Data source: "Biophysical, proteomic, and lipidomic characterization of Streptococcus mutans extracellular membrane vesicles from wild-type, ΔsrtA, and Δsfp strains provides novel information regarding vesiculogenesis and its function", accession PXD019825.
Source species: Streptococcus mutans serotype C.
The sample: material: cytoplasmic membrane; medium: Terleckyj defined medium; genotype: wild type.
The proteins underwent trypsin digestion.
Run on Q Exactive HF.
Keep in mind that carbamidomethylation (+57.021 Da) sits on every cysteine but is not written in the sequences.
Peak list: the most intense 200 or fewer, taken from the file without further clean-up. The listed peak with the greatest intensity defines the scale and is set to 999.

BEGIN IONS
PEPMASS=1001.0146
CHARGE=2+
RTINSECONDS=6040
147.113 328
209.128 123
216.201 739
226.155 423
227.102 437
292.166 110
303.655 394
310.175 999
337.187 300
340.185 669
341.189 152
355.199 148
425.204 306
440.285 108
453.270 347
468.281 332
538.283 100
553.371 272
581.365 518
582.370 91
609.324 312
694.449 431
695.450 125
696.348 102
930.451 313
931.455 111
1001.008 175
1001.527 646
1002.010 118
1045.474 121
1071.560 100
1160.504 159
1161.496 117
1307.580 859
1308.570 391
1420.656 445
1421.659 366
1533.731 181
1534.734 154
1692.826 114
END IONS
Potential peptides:
1) KPEILIFDDSFSALDYK [0.98]
Molecular formula: C94H141N19O29
Explained intensity: 79%
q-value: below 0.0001
Measured neutral mass: 2000.015 Da
Residues whose order the peaks leave open: K1-P2, S10-F11
Peak annotations:
  147.113 y1
  310.175 y2
  425.204 y3
  538.283 y4
  609.324 y5
  696.348 y6
  930.451 y8
  1045.474 y9
  1160.504 y10
  1307.580 y11
  1420.656 y12
  1533.731 y13
  226.155 b2
  355.199 b3
  468.281 b4
  581.365 b5
  694.449 b6
  1071.560 b9
  292.166 y2-H2O
  209.128 b2-NH3
  337.187 b3-H2O
  440.285 a4
  553.371 a5
  1001.008 precursor 2+
  227.102 internal PE
  340.185 internal PEI
  453.270 internal PEIL
  341.189 internal PEI isotope
  582.370 b5 isotope
  695.450 b6 isotope
  931.455 y8 isotope
  1421.659 y12 isotope
  1534.734 y13 isotope